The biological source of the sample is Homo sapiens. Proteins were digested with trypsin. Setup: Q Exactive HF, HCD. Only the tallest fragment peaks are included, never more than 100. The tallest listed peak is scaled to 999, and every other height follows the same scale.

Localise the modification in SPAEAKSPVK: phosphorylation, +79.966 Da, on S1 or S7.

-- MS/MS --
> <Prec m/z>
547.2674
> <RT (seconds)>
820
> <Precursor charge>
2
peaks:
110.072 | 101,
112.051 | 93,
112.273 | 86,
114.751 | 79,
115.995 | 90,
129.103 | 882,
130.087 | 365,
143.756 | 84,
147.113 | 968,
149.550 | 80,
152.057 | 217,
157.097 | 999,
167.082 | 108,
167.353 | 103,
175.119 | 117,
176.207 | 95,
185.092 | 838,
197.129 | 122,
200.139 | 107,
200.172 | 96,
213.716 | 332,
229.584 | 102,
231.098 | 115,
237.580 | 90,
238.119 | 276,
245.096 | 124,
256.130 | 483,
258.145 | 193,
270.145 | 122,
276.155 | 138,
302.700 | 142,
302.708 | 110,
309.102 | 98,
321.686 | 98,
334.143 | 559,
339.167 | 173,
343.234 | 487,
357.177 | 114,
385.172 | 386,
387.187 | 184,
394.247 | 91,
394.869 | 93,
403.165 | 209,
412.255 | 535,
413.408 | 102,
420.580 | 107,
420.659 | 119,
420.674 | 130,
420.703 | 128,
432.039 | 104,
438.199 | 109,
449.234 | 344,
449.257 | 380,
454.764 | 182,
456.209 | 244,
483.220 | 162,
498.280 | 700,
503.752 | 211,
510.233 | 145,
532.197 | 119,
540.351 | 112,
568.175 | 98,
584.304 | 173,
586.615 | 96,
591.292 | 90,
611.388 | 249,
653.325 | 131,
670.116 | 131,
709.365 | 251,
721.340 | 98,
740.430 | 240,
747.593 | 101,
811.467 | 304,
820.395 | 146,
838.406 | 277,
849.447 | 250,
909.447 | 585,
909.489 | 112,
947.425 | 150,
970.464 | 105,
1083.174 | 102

The modification sits at S7, so the peptide is SPAEAKS[Phospho]PVK. Take b2 at 185.092, b3 at 256.130 and y8 at 909.447: this evidence fits S7 and not S1.

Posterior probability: 0.99
Ion assignments: 129.103 = y1-H2O, 130.087 = y1-NH3, 147.113 = y1, 157.097 = a2, 167.082 = b2-H2O, 185.092 = b2, 197.129 = internal PV, 200.139 = internal AK, 238.119 = b3-H2O, 256.130 = b3, 343.234 = y3, 357.177 = a4, 385.172 = b4, 412.255 = y4-H3PO4, 438.199 = b5-H2O, 454.764 = y9-H3PO4++, 456.209 = b5, 498.280 = precursor-H3PO4++, 503.752 = y9++, 510.233 = y4, 540.351 = y5-H3PO4, 584.304 = b6, 611.388 = y6-H3PO4, 653.325 = b7-H3PO4, 709.365 = y6, 740.430 = y7-H3PO4, 811.467 = y8-H3PO4, 820.395 = y7-H2O, 838.406 = y7, 849.447 = b9-H3PO4, 909.447 = y8, 947.425 = b9